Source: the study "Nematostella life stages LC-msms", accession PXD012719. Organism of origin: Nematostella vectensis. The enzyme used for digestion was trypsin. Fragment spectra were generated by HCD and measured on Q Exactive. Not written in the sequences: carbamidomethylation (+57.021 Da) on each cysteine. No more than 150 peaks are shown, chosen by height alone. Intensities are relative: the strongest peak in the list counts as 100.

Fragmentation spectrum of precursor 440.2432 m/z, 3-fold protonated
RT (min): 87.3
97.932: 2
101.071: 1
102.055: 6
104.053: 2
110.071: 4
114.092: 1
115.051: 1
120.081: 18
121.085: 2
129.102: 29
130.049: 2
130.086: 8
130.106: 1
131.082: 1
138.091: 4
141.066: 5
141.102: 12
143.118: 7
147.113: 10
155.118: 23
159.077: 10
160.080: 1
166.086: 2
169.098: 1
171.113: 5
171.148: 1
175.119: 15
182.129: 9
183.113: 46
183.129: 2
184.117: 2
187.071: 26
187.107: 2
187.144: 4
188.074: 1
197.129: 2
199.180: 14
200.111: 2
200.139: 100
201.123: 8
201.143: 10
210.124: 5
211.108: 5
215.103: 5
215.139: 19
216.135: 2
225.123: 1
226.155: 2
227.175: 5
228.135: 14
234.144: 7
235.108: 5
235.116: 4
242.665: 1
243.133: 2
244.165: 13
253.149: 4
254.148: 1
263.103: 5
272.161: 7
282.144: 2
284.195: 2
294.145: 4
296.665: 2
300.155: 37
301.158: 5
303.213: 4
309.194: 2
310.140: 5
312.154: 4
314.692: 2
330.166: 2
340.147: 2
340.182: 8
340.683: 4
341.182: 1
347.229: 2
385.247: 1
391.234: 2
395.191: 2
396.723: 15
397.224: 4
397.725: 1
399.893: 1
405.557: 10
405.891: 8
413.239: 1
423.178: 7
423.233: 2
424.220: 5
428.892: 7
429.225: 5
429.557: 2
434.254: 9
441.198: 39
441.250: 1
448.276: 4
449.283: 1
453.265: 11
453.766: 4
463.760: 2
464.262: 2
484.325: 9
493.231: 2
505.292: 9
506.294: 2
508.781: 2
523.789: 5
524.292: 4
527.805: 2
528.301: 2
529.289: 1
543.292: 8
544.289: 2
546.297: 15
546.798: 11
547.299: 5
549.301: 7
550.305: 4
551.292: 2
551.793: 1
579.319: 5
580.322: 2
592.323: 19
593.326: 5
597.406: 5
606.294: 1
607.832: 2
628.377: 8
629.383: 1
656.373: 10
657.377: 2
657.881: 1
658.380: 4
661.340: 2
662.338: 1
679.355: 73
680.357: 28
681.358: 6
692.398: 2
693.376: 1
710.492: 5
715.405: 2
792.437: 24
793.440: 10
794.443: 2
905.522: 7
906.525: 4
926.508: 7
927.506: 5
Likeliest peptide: NIGELISSAMKR
Conf.: 99%
Modified residues: none
Molecular formula: C55H99N17O18S
Mass error: +0.2 ppm
Share of listed intensity explained: 46%
From protein: Heat shock protein 60 (NEMVEDRAFT_v1g178049, A7RHS7)
Location: 191-202
Fragment annotation:
102.06 → immonium E
104.05 → immonium M
175.12 → y1+
200.14 → a2+
201.14 → a2+ 13C
210.12 → b2-H2O+
211.11 → b2-NH3+
228.14 → b2+
253.15 → y4++
282.14 → int IGE-H2O
296.67 → y5++
300.16 → int IGE
301.16 → int IGE 13C
303.21 → y2+
340.18 → y6++
340.68 → y6++ 13C
341.18 → y6++ 13C2
396.72 → y7++
397.22 → y7++ 13C
397.73 → y7++ 13C2
413.24 → int IGEL
434.25 → y3+
453.27 → y8++
453.77 → y8++ 13C
505.29 → y4+
506.29 → y4+ 13C
508.78 → y9-H2O++
546.30 → y10++
546.80 → y10++ 13C
547.30 → y10++ 13C2
592.32 → y5+
593.33 → y5+ 13C
661.34 → y6-H2O+
662.34 → y6-H2O+ 13C
679.36 → y6+
680.36 → y6+ 13C
681.36 → y6+ 13C2
792.44 → y7+
793.44 → y7+ 13C
794.44 → y7+ 13C2
905.52 → y8+
906.53 → y8+ 13C